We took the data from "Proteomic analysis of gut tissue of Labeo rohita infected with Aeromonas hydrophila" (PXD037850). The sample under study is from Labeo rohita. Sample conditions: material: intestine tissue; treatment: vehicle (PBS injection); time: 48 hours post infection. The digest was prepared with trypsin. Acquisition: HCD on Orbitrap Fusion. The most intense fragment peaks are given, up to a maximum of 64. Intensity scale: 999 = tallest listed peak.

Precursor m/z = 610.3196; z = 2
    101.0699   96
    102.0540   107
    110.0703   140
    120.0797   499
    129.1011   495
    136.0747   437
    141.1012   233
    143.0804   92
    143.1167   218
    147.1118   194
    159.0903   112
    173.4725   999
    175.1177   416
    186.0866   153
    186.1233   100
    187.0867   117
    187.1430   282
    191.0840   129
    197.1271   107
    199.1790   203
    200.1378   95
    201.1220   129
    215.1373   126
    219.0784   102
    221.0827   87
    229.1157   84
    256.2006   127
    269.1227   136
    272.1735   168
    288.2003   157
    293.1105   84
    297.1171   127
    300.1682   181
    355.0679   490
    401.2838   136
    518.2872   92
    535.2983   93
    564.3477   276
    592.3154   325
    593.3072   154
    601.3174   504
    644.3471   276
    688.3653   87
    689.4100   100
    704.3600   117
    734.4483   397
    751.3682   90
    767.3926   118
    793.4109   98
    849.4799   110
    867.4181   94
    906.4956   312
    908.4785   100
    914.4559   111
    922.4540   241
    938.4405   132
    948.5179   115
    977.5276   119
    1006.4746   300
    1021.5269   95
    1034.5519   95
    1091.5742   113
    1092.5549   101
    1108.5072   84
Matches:
#1 QGGAGDGLYLLR | 0.90
Calculated monoisotopic mass: 1218.6357 Da | Precursor error: -9.0 ppm | Bonds covered: 10 of 11 | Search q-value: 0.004
Labelled peaks:
    101.0699   96 [a1]
    102.0540   107 [unknown]
    110.0703   140 [unknown]
    120.0797   499 [unknown]
    129.1011   495 [unknown]
    136.0747   437 [immonium Y]
    141.1012   233 [unknown]
    143.0804   92 [unknown]
    143.1167   218 [unknown]
    147.1118   194 [unknown]
    159.0903   112 [unknown]
    173.4725   999 [unknown]
    175.1177   416 [y1]
    186.0866   153 [b2]
    186.1233   100 [unknown]
    187.0867   117 [unknown]
    187.1430   282 [unknown]
    191.0840   129 [unknown]
    197.1271   107 [unknown]
    199.1790   203 [unknown]
    200.1378   95 [unknown]
    201.1220   129 [unknown]
    215.1373   126 [unknown]
    219.0784   102 [unknown]
    221.0827   87 [unknown]
    229.1157   84 [unknown]
    256.2006   127 [unknown]
    269.1227   136 [unknown]
    272.1735   168 [unknown]
    288.2003   157 [y2]
    293.1105   84 [unknown]
    297.1171   127 [b4-NH3]
    300.1682   181 [unknown]
    355.0679   490 [unknown]
    401.2838   136 [y3]
    518.2872   92 [unknown]
    535.2983   93 [unknown]
    564.3477   276 [y4]
    592.3154   325 [unknown]
    593.3072   154 [unknown]
    601.3174   504 [p-H2O²⁺]
    644.3471   276 [unknown]
    688.3653   87 [unknown]
    689.4100   100 [unknown]
    704.3600   117 [unknown]
    734.4483   397 [y6]
    751.3682   90 [unknown]
    767.3926   118 [unknown]
    793.4109   98 [unknown]
    849.4799   110 [y7]
    867.4181   94 [unknown]
    906.4956   312 [y8]
    908.4785   100 [unknown]
    914.4559   111 [unknown]
    922.4540   241 [unknown]
    938.4405   132 [unknown]
    948.5179   115 [unknown]
    977.5276   119 [y9]
    1006.4746   300 [unknown]
    1021.5269   95 [unknown]
    1034.5519   95 [y10]
    1091.5742   113 [y11]
    1092.5549   101 [unknown]
    1108.5072   84 [unknown]